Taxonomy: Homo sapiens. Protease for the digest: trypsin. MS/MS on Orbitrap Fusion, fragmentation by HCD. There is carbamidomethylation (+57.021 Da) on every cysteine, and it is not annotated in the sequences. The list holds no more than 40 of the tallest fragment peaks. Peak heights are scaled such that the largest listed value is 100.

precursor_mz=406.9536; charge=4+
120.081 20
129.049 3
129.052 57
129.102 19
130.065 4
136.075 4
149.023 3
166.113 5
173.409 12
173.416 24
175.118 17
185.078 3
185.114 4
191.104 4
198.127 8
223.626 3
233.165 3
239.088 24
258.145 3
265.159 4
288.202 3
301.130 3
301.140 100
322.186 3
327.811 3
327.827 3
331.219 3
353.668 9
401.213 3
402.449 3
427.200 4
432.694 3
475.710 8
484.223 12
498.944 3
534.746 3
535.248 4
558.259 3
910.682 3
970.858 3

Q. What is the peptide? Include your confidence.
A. KEWLTNFMEDRR (99%)

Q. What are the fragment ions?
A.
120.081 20 imm F
129.049 3 n/a
129.052 57 n/a
129.102 19 n/a
130.065 4 n/a
136.075 4 n/a
149.023 3 n/a
166.113 5 y2++
173.409 12 n/a
173.416 24 n/a
175.118 17 y1
185.078 3 n/a
185.114 4 n/a
191.104 4 n/a
198.127 8 n/a
223.626 3 y3++
233.165 3 n/a
239.088 24 n/a
258.145 3 b2
265.159 4 n/a
288.202 3 n/a
301.130 3 n/a
301.140 100 n/a
322.186 3 n/a
327.811 3 n/a
327.827 3 n/a
331.219 3 y2
353.668 9 y5++
401.213 3 n/a
402.449 3 precursor-H2O++++
427.200 4 y6++
432.694 3 n/a
475.710 8 y7-NH3++
484.223 12 y7++
498.944 3 n/a
534.746 3 y8++
535.248 4 y8++ iso1
558.259 3 y4-NH3
910.682 3 n/a
970.858 3 n/a

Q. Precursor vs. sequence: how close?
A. Expected m/z 406.9530; deviation +1.6 ppm.